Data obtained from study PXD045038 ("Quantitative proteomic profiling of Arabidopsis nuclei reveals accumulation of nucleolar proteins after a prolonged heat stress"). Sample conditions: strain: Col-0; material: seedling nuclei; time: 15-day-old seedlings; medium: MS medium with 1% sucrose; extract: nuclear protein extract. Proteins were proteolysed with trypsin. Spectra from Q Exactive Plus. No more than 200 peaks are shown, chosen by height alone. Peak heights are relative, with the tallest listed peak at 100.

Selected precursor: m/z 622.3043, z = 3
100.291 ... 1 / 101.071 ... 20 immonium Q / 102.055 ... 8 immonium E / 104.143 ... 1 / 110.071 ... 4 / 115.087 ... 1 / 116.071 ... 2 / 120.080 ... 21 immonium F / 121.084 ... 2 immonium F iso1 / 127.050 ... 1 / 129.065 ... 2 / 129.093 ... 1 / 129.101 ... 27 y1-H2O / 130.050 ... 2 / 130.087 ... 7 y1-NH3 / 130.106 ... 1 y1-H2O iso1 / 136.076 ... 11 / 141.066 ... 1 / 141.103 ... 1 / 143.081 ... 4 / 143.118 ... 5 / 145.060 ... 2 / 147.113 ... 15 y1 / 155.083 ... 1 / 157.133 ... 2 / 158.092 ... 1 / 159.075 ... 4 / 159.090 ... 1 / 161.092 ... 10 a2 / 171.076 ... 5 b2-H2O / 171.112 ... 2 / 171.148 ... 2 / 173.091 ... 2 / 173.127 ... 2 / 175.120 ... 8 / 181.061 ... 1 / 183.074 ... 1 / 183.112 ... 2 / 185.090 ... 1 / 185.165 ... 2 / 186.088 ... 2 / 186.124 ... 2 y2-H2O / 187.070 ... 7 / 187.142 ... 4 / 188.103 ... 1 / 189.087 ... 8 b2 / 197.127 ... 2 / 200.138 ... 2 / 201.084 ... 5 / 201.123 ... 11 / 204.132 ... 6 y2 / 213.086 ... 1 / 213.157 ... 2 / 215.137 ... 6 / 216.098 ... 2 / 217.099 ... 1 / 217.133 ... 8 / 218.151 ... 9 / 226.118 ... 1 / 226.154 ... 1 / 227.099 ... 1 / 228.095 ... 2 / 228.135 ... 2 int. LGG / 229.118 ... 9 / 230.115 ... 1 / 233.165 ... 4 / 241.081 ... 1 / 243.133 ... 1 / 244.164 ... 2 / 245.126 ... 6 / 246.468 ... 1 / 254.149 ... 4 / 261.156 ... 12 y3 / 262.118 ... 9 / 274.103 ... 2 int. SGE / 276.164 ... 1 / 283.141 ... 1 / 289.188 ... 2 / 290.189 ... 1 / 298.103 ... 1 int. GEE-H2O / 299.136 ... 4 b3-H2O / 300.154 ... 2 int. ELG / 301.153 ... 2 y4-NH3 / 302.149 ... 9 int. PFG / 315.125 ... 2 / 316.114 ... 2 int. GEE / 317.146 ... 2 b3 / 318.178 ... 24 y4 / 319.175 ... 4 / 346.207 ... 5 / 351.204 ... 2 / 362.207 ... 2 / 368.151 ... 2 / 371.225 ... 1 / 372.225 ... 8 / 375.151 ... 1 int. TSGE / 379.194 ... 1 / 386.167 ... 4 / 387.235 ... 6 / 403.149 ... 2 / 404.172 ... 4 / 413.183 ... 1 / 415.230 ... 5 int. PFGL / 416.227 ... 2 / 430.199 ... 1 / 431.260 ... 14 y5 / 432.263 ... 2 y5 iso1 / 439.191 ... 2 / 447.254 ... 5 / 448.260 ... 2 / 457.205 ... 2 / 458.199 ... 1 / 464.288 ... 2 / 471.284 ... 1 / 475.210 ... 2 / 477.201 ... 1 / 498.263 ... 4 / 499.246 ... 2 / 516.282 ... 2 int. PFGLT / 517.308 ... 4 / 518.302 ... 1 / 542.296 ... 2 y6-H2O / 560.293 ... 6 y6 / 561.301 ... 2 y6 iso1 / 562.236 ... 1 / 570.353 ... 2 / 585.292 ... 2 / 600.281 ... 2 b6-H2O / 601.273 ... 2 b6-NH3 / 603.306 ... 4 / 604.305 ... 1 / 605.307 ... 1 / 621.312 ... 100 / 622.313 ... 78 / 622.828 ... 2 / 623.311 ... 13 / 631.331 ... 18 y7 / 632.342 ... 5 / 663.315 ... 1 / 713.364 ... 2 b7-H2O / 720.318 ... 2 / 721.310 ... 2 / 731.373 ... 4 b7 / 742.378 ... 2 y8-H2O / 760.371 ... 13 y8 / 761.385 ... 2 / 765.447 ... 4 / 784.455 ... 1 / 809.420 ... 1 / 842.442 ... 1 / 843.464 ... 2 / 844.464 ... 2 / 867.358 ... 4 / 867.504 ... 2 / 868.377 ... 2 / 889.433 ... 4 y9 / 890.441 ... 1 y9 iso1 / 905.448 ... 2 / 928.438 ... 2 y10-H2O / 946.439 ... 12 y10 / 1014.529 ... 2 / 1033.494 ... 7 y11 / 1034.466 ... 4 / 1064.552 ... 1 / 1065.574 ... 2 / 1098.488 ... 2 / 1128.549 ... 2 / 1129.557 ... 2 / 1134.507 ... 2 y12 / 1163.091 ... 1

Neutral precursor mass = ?
1863.891 Da, from (m/z − 1.00728) × 3.

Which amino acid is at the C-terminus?
K, that is, lysine.

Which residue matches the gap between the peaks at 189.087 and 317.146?
Taking the difference yields 128.059, in agreement with glutamine (Q), residue mass 128.059.

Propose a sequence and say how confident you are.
{"TSQPFGLTSGEEAELGGGK": "99%"}

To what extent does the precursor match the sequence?
The error is +3.2 ppm relative to the theoretical m/z of 622.3023.